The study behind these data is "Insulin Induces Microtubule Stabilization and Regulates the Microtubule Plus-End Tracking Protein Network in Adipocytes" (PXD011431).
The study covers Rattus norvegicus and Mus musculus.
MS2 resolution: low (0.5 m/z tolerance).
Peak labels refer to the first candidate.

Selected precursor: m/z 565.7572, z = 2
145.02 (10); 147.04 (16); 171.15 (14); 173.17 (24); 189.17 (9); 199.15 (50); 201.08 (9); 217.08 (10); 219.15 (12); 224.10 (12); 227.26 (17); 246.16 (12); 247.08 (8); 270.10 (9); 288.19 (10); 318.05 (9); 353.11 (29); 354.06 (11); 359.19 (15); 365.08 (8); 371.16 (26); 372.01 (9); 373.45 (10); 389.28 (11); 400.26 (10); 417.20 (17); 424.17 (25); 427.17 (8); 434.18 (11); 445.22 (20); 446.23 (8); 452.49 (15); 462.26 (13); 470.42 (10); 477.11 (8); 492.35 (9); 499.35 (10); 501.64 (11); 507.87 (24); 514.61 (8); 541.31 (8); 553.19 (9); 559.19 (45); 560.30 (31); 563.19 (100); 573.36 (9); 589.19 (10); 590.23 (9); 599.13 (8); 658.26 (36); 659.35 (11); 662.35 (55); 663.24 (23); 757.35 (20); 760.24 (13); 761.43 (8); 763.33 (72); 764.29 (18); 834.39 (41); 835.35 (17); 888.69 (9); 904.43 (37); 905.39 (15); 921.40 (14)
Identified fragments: 147.04 [y1]; 246.16 [y2]; 359.19 [y3]; 462.26 [y4]; 563.19 [y5]; 662.35 [y6]; 763.33 [y7]; 834.39 [y8]; 445.22 [y4-NH3]; 199.15 [b2-H3PO4]; 270.10 [b3-H3PO4]; 371.16 [b4-H3PO4]; 372.01 [b4-H3PO4 13C]; 446.23 [y4-NH3 13C]; 663.24 [y6 13C]; 764.29 [y7 13C]; 835.35 [y8 13C]
Rank 1: ES[Phospho]ATVTCLVK (likely, 75%); or ESAT[Phospho]VTCLVK (unlikely, 25%)
The fragments leave the site open.
Neutral mass: 1129.500 Da